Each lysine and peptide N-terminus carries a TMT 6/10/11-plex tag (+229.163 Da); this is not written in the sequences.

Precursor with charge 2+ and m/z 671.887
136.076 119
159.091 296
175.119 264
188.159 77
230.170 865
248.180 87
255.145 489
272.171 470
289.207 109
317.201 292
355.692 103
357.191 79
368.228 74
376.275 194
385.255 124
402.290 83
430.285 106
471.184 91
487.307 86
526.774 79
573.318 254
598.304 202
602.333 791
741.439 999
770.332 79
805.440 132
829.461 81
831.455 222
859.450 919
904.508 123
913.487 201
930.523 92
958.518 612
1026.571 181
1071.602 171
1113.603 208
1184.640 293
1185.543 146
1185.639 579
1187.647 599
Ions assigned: 175.119 = y(1) +R, 272.171 = y(2) +P, 385.255 = y(3) +I, 741.439 = y(6) +AWV, 913.487 = y(8) +GD, 1026.571 = y(9) +L, 317.201 = b(1) +S, 430.285 = b(2) +L, 487.307 = b(3) +G, 602.333 = b(4) +D, 859.450 = b(6) +AW, 958.518 = b(7) +V, 1071.602 = b(8) +I, 255.145 = y(2)-17, 368.228 = y(3)-17, 289.207 = a(1), 402.290 = a(2), 831.455 = a(6), 930.523 = a(7), 357.191 = int(AWV), 159.091 = Imm-W, 230.170 = intact tag
Sequence: SLGDAWVIPR
Estimated confidence: 99%
Bonds covered: 8 of 9 | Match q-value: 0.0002 | Order taken from the database: A5-W6

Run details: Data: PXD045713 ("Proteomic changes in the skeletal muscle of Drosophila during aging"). Organism: Drosophila melanogaster. Experimental condition: run type: fraction series; strain: w1118; material: thorax (skeletal muscle), male; mixed conditions: age 1 week and 8 weeks; fraction: 1. Enzymatic digestion was performed using trypsin. These are HCD spectra acquired on Orbitrap Fusion.